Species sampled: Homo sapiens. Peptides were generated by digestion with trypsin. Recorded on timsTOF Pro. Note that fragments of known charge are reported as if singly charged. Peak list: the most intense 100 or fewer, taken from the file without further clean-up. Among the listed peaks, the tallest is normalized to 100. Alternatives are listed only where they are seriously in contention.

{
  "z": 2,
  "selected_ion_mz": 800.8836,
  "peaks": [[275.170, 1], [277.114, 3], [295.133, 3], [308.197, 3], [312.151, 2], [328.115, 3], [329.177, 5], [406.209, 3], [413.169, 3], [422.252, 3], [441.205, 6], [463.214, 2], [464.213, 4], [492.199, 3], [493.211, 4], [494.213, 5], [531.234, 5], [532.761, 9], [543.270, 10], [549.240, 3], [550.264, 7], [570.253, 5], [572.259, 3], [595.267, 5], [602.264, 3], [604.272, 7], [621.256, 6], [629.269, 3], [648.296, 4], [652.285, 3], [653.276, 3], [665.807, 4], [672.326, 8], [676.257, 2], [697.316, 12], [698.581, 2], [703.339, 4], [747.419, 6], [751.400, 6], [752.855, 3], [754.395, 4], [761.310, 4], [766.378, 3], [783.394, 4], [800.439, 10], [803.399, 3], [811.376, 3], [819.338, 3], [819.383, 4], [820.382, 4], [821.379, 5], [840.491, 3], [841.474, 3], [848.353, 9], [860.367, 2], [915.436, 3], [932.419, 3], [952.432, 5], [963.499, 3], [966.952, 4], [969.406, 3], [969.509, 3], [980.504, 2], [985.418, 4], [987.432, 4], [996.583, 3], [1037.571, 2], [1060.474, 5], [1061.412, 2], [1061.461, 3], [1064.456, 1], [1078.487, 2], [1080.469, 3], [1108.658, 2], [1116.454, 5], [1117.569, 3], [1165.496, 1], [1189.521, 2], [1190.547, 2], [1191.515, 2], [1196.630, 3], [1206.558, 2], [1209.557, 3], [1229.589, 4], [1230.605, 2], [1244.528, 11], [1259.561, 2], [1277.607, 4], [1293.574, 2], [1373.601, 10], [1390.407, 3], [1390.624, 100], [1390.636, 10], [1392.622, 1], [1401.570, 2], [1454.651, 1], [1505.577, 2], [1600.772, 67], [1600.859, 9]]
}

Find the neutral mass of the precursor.
Mass (neutral) 1599.753 Da, computed as (m/z − 1.00728) × 2.

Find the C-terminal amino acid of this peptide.
That is lysine (K).

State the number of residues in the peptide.
A total of 13 residues.

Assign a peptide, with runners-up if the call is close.
PLPSQQMFEHMQK, probability 99%

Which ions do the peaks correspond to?
y2 +QK at 275.170 | y3 +M at 406.209 | y4 +H at 543.270 | y5 +E at 672.326 | y6 +F at 819.383 | y8 +QM at 1078.487 | y9 +Q at 1206.558 | y10 +S at 1293.574 | y11 +P at 1390.624 | b3 +PLP at 308.197 | b12 at 1454.651 | y7-18 at 932.419 | y8-18 at 1060.474 | y8-17 at 1061.461 | y8-17(2+) at 531.234 | y9-17 at 1189.521 | y9-17(2+) at 595.267 | y11-17 at 1373.601 | prec at 1600.772 | y6 13C at 820.382 | y6 13C2 at 821.379

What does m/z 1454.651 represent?
m/z 1454.651 corresponds to b12, i.e. the first 12 residues (PLPSQQMFEHMQ), charge 1+.